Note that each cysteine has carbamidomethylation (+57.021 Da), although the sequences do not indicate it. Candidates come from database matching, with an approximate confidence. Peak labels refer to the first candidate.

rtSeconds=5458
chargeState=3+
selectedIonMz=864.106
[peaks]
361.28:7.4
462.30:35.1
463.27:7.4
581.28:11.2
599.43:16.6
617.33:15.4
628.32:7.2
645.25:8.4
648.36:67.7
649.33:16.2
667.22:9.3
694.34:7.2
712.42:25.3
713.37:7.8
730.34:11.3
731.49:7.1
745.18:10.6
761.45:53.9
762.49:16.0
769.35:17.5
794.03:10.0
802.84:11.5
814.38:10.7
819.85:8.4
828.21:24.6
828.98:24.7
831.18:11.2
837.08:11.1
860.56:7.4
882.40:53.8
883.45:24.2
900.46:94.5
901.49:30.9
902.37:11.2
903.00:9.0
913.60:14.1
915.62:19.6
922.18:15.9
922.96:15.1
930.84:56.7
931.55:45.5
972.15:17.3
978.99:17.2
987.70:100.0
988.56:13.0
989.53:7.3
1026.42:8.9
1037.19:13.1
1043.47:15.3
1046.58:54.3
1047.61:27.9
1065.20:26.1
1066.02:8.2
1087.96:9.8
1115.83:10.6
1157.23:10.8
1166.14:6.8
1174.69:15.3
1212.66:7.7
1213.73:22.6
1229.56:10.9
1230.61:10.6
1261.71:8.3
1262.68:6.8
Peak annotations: 361.28 (y3 +TIK), 462.30 (y4 +T), 648.36 (y5 +W), 761.45 (y6 +L), 860.56 (y7 +V), 1046.58 (y9 +GE), 1174.69 (y10 +Q), 1261.71 (y11 +S), 930.84 (y17^2), 987.70 (y18^2 +L), 1037.19 (y19^2 +V), 617.33 (b6), 730.34 (b7 +L), 900.46 (b9 +GI), 915.62 (b18^2), 972.15 (b19^2 +L), 1065.20 (b20^2 +W), 1115.83 (b21^2 +T), 1166.14 (b22^2 +T), 837.08 (y15-H2O^2), 712.42 (b7-H2O), 769.35 (b8-H2O), 882.40 (b9-H2O), 599.43 (b12-H2O^2), 1157.23 (b22-H2O^2), 1213.73 (b23-H2O^2), 463.27 (y4 isotope), 649.33 (y5 isotope), 713.37 (b7-H2O isotope), 762.49 (y6 isotope), 883.45 (b9-H2O isotope), 901.49 (b9 isotope), 1047.61 (y9 isotope), 1262.68 (y11 isotope)
Best candidate: TEGETVLGISNNNSQGEVLWTTIK (almost certain, 99%)
Matched intensity: 71%
Bonds covered: 13 of 23
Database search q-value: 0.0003
Protein's organism: Mesomycoplasma hyopneumoniae
Observed mass: 2589.296 Da
Order taken from the database: T1-T5, G8-I9, S10-N13, G16-E17, I23-K24

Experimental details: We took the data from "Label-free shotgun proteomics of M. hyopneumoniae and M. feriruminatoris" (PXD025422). The study covers Mesomycoplasma hyopneumoniae 232 and Mycoplasma feriruminatoris. Sample conditions: strain: 232; material: cells; medium: Hayflick medium without glucose with 0.5% sodium pyruvate; time: 48 h growth. Protein digestion was performed with trypsin. Fragment spectra were generated by CID and measured on LTQ Orbitrap Velos. Fragments were measured at unit resolution, so match them within 0.5 m/z.